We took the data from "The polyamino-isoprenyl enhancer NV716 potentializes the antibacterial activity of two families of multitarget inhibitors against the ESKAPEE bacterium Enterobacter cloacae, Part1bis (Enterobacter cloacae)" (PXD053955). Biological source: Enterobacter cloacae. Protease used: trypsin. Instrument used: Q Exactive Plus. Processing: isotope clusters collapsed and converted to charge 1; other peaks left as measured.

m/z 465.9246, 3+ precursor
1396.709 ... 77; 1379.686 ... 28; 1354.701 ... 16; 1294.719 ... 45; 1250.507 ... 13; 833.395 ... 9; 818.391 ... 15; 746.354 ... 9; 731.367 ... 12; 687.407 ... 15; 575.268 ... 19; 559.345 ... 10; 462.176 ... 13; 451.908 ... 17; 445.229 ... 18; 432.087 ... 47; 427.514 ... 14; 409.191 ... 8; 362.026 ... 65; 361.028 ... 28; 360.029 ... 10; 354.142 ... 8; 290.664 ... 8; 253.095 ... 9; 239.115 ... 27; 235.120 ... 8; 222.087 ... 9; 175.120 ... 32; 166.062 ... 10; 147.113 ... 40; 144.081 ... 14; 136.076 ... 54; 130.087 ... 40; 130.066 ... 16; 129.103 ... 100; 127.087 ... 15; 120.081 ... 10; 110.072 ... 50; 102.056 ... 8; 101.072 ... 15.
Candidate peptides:
1. THDNKLQVEAIK 99%
Modifications: none; Monoisotopic mass: 1394.7518 Da; Share of listed intensity explained: 37%; Cleavages seen: 6 of 11; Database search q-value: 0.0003; Measured neutral mass: 1394.752 Da
Fragment matches: imm(Q) (101.072), imm(E) (102.056), imm(H) (110.072), y1-H2O (129.103), y1-NH3 (130.087), y1 (147.113), b2 (239.115), b3 (354.142), y5 (559.345), y6 (687.407), y11 (1294.719)